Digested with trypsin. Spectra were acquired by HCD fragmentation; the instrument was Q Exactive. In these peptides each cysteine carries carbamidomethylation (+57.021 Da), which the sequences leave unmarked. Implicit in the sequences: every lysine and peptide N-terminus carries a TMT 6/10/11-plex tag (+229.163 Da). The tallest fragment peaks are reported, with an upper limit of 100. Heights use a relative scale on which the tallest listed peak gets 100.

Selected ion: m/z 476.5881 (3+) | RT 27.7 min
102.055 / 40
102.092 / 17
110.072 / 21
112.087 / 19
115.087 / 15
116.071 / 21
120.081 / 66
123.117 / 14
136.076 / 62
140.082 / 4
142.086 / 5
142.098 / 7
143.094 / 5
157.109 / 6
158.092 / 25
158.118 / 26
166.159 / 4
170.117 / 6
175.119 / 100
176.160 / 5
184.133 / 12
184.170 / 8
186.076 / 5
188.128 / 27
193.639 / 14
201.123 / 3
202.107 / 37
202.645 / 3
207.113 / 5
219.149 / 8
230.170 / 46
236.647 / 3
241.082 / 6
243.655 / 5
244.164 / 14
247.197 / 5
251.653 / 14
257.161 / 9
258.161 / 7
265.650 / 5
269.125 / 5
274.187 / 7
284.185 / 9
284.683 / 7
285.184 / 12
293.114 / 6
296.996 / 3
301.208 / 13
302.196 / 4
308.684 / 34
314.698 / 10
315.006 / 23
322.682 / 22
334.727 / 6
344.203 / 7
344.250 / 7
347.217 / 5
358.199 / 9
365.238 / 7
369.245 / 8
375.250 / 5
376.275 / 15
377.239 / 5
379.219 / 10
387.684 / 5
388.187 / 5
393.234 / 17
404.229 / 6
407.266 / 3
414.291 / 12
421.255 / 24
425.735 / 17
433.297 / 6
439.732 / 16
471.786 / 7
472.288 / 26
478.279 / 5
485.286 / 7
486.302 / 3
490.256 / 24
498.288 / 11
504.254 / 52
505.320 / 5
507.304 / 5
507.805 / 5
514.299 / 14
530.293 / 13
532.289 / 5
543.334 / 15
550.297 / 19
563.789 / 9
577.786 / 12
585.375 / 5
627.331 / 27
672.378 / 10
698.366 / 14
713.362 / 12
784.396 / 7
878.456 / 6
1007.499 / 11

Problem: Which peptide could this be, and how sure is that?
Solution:
#1 REEAYEFVR 0.99

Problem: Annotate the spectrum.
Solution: y1 = 175.119; immonium F = 120.081; immonium Y = 136.076; b6(2+) = 504.254; tag ion = 230.170; immonium E = 102.055; y1-NH3 = 158.092; y3 = 421.255; b3(2+) = 322.682; y4 = 550.297; immonium R-NH3 = 112.087; b5(2+) = 439.732; b1(2+) = 193.639; b4-NH3 = 698.366; y5 = 713.362; b7(2+) = 577.786; b6 = 1007.499; b2-NH3 = 498.288; b4(2+) = 358.199; y2-NH3 = 257.161; y2 = 274.187; b2(2+) = 258.161; y6 = 784.396; y3-NH3 = 404.229; y1-H2O = 157.109; b5 = 878.456; y4-H2O = 532.289

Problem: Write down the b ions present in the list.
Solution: b1, b2, b3, b4, b5, b6 and b7.

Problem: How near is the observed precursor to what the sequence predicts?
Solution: That is an error of +1.2 ppm, since the calculated m/z is 476.5875.